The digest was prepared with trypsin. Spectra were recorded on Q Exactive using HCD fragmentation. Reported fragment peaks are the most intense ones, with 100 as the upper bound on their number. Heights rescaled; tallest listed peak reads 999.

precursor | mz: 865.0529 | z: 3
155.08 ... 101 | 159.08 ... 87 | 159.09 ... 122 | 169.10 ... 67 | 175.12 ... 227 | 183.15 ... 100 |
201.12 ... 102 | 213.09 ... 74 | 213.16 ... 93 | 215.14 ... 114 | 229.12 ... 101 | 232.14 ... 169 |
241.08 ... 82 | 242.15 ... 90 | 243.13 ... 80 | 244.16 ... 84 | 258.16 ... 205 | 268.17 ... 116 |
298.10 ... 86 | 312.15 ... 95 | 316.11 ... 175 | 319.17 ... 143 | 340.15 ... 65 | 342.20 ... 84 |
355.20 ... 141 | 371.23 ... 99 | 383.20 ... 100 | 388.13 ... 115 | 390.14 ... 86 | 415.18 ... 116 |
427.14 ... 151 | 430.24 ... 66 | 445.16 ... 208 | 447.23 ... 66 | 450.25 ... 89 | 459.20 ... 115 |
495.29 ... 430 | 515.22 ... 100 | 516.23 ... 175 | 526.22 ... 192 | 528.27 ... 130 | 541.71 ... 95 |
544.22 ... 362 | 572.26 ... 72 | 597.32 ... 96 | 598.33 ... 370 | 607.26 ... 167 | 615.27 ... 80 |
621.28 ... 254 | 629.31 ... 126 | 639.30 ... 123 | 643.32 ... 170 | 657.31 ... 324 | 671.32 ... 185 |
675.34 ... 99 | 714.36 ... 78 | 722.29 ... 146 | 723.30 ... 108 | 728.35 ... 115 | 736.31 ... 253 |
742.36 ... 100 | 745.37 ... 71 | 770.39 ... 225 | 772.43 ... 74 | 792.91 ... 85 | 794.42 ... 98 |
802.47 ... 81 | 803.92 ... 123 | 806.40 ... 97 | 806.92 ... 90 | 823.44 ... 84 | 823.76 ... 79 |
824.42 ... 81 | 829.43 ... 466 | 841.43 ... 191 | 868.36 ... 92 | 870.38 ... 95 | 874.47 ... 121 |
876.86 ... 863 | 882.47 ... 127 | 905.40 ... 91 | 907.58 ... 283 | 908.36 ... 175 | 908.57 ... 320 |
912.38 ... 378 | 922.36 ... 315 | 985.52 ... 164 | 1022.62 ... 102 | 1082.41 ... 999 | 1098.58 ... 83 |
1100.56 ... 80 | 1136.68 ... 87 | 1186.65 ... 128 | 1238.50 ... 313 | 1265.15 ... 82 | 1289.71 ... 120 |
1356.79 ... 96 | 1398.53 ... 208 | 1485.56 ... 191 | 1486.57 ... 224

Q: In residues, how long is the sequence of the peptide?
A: A total of 23 residues.

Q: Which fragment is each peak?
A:
- y_8, 1082.41
- y_15^2, 876.86
- y_16^2, 912.38
- b_5, 544.22
- b_6, 657.31
- y_10, 1238.50
- y_1, 175.12
- b_7, 770.39
- y_12 isotope, 1486.57
- b_4, 445.16
- y_11, 1398.53
- b_5-H2O, 526.22
- b_8, 841.43
- y_12, 1485.56
- b_3, 316.11
- a_5, 516.23
- y_7, 908.36
- y_2, 232.14
- y_5, 607.26
- b_4-H2O, 427.14
- y_6, 722.29
- y_3, 319.17
- int PGLS, 355.20
- b_6-H2O, 639.30
- imm. W, 159.09
- int GEEV, 415.18
- int PGL, 268.17
- int LS, 201.12
- int PG, 155.08
- int EV, 229.12
- y_8^2, 541.71
- int VI, 213.16
- y_15-NH3^2, 868.36
- a_2, 159.08
- b_3-H2O, 298.10
- int EVI, 342.20
- int AP, 169.10
- y_4, 447.23

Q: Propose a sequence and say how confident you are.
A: {"EGEEVIIAPGLSC(cam)GVC(pam)WDC(cam)QSGR": 0.90}